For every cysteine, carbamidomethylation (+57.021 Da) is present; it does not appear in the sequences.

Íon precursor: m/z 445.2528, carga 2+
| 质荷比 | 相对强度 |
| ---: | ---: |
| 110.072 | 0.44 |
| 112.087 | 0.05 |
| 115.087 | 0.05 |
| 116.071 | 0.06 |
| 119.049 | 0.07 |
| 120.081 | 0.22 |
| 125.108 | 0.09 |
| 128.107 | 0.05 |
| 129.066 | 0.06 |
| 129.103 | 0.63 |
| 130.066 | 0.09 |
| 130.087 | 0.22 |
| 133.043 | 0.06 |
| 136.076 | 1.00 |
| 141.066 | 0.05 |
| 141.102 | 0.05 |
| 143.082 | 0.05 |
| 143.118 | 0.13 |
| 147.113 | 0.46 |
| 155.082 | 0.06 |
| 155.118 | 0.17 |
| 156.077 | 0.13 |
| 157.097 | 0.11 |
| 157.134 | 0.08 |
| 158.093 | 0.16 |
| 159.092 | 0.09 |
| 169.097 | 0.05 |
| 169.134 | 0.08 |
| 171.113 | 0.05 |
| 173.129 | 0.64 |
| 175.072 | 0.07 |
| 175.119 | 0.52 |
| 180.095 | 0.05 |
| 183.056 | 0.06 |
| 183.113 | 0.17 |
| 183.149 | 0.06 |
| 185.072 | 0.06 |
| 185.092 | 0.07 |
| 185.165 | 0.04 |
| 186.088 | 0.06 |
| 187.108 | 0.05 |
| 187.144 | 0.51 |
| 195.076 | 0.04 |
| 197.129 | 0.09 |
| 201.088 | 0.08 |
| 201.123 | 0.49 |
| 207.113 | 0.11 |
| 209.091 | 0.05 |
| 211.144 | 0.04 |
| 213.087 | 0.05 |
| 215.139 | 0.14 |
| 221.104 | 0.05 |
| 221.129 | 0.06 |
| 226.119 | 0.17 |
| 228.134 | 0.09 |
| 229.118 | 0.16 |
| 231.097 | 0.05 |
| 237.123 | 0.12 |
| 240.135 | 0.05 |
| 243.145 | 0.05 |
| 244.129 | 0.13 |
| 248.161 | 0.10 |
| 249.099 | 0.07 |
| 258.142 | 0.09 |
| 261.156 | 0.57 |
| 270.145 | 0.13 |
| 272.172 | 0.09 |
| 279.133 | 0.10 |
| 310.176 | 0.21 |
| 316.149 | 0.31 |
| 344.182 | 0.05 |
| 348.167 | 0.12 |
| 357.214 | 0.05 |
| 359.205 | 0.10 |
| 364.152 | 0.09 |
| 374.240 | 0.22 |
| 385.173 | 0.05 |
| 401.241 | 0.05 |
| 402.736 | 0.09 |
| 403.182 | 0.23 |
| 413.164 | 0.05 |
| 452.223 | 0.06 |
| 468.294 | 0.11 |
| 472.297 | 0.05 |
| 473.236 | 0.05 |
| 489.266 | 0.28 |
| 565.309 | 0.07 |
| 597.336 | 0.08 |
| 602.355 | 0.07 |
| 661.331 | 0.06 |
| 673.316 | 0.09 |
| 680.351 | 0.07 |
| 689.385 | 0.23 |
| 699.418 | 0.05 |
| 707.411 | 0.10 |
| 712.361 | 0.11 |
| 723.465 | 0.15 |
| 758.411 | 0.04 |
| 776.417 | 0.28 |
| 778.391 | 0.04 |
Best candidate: LSSIDINK (confidence 50%) or LSSLDLNK (confidence 50%)
I/L variants: identical fragment masses.
Precursor neutral mass: 888.491 Da
Fragment ions, taking the likeliest candidate:
y1+ +K: 147.11
y2+ +N: 261.16
y3+ +I: 374.24
y4+ +D: 489.27
y5+ +I: 602.36
y6+ +S: 689.39
y7+ +S: 776.42
b2+ +LS: 201.12
b4+ +SI: 401.24
y1-H2O+: 129.10
y1-NH3+: 130.09
y2-H2O+: 243.15
y2-NH3+: 244.13
y3-NH3+: 357.21
y7-H2O+: 758.41
b2-H2O+: 183.11
b3-H2O+: 270.15
a2+: 173.13
internal SID: 316.15
internal SSID: 403.18

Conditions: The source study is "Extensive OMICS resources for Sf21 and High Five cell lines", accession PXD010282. Species in the dataset: Spodoptera frugiperda and Trichoplusia ni. Sample details: strain: Sf21; material: cells; extract: tryptic peptides, high pH reversed-phase prefractionated; method: MaxQuant Andromeda peak list, HCD FTMS. Enzyme: trypsin. The peak lists were processed by MaxQuant, which moves fragments of known charge to their 1+ m/z.